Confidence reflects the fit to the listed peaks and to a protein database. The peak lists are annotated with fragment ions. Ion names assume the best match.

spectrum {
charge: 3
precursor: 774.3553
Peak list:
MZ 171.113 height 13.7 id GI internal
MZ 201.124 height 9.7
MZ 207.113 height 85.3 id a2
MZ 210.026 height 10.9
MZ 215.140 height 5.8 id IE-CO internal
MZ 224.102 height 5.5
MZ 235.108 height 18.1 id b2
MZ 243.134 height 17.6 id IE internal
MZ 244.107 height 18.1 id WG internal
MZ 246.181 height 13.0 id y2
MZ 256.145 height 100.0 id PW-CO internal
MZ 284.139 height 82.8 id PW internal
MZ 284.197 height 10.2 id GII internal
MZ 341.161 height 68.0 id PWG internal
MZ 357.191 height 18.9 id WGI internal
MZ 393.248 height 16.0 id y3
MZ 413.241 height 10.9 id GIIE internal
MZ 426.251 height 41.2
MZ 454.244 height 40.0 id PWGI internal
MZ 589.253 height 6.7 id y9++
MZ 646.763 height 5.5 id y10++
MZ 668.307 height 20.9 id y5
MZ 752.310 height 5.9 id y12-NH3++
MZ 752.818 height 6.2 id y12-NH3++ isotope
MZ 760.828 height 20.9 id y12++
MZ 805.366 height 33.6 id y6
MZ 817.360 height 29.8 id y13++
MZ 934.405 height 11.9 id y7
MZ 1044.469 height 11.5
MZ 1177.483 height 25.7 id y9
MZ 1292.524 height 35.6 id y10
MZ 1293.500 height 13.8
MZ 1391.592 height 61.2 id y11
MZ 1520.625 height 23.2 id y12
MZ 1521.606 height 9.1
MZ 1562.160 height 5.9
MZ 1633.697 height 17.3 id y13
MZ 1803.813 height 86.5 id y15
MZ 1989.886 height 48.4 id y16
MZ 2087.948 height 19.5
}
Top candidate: AYPWGIIEVDNEEHC[Carbamidomethyl]DFVK - 99%
PTMs: carbamidomethylation on C15
Precursor error: -1.3 ppm
Cleavages seen: 13 of 18

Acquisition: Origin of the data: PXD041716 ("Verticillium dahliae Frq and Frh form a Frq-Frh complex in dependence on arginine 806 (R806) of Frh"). Origin (species): Verticillium dahliae JR2. Recorded for this sample: strain: JR2; material: mycelium; medium: simulated xylem medium; time: 2 days; extract: GFP pull-down eluate. The digesting enzyme was trypsin. Spectra were acquired on Q Exactive HF. Charge deconvolution was applied to those fragments whose charge was readable.